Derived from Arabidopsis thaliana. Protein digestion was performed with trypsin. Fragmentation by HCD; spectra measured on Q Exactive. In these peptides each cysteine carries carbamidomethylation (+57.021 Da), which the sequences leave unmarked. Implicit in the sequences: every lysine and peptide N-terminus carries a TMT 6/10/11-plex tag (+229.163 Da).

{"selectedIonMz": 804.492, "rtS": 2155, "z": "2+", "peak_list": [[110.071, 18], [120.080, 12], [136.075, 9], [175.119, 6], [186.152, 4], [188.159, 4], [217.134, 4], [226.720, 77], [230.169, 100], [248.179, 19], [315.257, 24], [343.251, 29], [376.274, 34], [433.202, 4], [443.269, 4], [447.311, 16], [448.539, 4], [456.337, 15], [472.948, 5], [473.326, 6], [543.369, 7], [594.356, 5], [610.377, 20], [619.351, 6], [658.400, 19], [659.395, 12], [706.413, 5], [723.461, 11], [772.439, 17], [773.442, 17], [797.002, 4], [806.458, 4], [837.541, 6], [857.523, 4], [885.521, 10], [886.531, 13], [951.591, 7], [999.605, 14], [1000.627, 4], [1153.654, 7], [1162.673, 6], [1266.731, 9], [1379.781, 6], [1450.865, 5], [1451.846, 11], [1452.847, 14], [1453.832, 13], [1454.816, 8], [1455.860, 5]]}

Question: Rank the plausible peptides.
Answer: IISDNILYAK
Estimated probability: 0.99
Close rivals: none

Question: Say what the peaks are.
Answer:
  136.075 immonium Y
  230.169 cleaved tag
  315.257 a1
  343.251 b1
  376.274 y1
  447.311 y2
  456.337 b2
  543.369 b3
  610.377 y3
  658.400 b4
  659.395 b4 isotope
  723.461 y4
  772.439 b5
  773.442 b5 isotope
  857.523 a6
  885.521 b6